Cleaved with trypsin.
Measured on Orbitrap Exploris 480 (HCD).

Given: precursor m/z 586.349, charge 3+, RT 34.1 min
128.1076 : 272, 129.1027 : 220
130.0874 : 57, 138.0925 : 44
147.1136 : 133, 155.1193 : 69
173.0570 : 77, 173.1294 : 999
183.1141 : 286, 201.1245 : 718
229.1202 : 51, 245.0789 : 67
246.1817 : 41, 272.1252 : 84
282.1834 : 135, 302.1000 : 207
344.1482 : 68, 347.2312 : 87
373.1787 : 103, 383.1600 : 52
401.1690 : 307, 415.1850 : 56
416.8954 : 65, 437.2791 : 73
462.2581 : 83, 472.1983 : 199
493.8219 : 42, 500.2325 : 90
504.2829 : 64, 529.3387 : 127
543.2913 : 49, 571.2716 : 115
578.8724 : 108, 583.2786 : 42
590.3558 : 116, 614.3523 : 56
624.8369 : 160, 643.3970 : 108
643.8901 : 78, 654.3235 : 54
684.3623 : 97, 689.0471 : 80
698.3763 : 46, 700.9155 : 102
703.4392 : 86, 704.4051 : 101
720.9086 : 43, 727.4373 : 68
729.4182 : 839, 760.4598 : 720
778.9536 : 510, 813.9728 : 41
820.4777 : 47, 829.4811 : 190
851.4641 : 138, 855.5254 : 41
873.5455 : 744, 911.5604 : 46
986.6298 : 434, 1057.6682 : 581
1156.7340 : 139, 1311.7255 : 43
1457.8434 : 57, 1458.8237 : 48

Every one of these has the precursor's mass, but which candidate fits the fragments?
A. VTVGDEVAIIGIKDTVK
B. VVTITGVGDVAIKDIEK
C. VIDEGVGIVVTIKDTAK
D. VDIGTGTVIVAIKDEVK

Pick A, VTVGDEVAIIGIKDTVK.

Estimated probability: 90%
What each peak is: y1-H2O at 129.10, y1-NH3 at 130.09, y1 at 147.11, internal GD at 173.06, a2 at 173.13, b2-H2O at 183.11, b2 at 201.12, internal EV at 229.12, internal DE at 245.08, y2 at 246.18, internal VGD at 272.13, b3-H2O at 282.18, internal GDE at 302.10, internal DEV at 344.15, y3 at 347.23, internal VGDE at 401.17, internal DEVA at 415.19, y8²⁺ at 437.28, y4 at 462.26, y9²⁺ at 493.82, y10²⁺ at 529.34, y11²⁺ at 578.87, b6-H2O at 583.28, y5 at 590.36, y12²⁺ at 643.40, y13²⁺ at 700.92, y6 at 703.44, y14-NH3²⁺ at 720.91, y14²⁺ at 729.42, y7 at 760.46, y15²⁺ at 778.95, y16-H2O²⁺ at 820.48, y16²⁺ at 829.48, y8 at 873.55, y9 at 986.63, y10 at 1057.67, y11 at 1156.73, y14 at 1457.84